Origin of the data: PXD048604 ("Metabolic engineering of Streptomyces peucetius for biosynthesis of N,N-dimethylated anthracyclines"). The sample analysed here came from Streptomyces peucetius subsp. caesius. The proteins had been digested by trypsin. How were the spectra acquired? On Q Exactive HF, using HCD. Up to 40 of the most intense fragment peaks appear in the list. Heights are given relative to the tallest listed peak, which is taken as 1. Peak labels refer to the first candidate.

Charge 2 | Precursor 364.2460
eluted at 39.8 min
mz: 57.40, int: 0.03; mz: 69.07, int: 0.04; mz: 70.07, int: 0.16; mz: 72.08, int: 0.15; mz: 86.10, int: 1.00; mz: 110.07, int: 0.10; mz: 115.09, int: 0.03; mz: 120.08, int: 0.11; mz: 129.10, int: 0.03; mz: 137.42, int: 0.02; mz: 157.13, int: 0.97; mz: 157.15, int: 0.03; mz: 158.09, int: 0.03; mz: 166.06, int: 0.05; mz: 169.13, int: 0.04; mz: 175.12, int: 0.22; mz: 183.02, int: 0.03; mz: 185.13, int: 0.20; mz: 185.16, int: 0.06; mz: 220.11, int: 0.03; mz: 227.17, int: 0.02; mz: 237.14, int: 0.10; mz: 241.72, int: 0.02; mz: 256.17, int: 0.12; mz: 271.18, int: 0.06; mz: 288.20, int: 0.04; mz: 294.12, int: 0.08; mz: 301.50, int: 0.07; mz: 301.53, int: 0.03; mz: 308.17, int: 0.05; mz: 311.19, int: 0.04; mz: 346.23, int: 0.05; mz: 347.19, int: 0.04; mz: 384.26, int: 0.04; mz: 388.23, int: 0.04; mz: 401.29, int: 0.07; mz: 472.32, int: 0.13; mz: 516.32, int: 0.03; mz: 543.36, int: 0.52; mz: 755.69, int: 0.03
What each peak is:
m/z 175.12: y(1)
m/z 288.20: y(2)
m/z 401.29: y(3)
m/z 472.32: y(4)
m/z 543.36: y(5)
m/z 185.13: b(2)
m/z 256.17: b(3)
m/z 158.09: y(1)-NH3
m/z 271.18: y(2)-NH3
m/z 384.26: y(3)-NH3
m/z 157.13: a(2)
m/z 86.10: imm. L/I
Best candidate: ALAALIR
Probability: 80%
Close rivals: ALAALLR (prob. 15%)